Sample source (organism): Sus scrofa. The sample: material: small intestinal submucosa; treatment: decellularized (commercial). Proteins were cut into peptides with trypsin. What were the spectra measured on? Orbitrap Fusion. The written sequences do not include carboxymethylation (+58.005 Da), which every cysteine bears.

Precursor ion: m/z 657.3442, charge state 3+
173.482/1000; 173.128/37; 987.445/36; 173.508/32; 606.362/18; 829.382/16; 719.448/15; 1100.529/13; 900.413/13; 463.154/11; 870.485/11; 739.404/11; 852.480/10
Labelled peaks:
829.38 → y6
900.41 → y7 +A
987.45 → y8 +S
1100.53 → y9 +L
870.49 → b9
739.40 → b8-H2O
852.48 → b9-H2O
173.13 → a2
Sequences that fit:
1. SIVSELAGLLSAM(+31.99)EYVQK: 35%
Precursor neutral mass: 1969.011 Da